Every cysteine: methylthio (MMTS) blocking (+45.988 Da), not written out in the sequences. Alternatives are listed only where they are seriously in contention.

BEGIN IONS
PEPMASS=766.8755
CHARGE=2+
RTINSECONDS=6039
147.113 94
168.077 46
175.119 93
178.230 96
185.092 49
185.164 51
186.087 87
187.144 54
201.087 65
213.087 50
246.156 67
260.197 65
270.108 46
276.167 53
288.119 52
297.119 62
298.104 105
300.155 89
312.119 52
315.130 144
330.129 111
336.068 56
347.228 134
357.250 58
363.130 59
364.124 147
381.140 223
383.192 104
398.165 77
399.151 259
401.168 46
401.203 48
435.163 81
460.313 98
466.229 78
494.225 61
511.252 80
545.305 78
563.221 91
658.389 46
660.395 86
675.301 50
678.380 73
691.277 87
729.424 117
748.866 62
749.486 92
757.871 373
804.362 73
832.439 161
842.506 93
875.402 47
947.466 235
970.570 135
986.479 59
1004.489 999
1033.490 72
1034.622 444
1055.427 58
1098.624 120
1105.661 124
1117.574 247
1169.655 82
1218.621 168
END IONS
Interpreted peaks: {"147.113": "y1", "260.197": "y2", "347.228": "y3", "460.313": "y4", "660.395": "y6", "832.439": "y8", "947.466": "y9", "1004.489": "y10", "1117.574": "y11", "1218.621": "y12", "186.087": "b2", "315.130": "b3", "986.479": "y10-H2O", "168.077": "b2-H2O", "297.119": "b3-H2O", "298.104": "b3-NH3", "398.165": "b4-H2O", "399.151": "b4-NH3", "511.252": "b5-H2O", "1055.427": "b11-H2O", "757.871": "precursor-H2O^2", "201.087": "internal AE", "270.108": "internal GET-H2O", "288.119": "internal GET", "401.203": "internal GETL"}
What it could be:
1. QGETLGN[+0.9840]GDAELSLK (firm)
Modified residues: deamidation on N7; Formula: C63H105N17O27; Precursor mass error: -0.1 ppm; Matched intensity: 52%; Bonds covered: 11 of 14; Source protein: RNA-binding protein 20 (Rbm20, Q3UQS8); Observed mass: 1531.736 Da; Stretches of unproven order: Q1-G2, G8-D9, A10-E11

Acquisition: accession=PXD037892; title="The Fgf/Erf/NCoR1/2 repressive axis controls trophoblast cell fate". Sampled organism(s): Mus musculus. Experimental condition: strain: TSGFP trophoblast stem cell line; material: trophoblast stem cells; genotype: Tbl1x-3xFlag overexpression; treatment: PD0325901; dose: 3 µM; extract: anti-FLAG co-immunoprecipitation of nuclear extract, on-bead digest; method: Orbitrap Fusion Lumos. Proteins were cut into peptides with trypsin. Fragmentation was done with HCD.